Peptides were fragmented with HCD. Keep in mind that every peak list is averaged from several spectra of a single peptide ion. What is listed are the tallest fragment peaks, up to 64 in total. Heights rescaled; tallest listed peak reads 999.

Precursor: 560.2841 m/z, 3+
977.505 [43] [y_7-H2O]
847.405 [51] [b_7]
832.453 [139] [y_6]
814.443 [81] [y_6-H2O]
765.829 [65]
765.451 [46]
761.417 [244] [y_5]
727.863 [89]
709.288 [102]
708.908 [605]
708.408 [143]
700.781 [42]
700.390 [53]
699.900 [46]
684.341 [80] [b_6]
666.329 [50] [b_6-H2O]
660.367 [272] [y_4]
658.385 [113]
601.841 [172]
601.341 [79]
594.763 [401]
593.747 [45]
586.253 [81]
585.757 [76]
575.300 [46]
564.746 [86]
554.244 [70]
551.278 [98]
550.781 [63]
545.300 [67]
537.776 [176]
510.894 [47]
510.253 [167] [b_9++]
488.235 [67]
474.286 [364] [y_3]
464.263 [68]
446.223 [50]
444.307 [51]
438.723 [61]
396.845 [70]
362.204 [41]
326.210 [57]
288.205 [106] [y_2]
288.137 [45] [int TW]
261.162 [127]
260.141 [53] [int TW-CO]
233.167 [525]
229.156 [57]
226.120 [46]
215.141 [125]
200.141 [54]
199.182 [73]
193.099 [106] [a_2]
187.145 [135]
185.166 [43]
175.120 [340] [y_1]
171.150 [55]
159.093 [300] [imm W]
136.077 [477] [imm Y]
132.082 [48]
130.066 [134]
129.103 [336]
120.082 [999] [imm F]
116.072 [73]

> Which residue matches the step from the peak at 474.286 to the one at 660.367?
A gap of 186.081 fits tryptophan (W), residue mass 186.079.

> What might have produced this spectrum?
1. GYKFSTYATWWIR 99%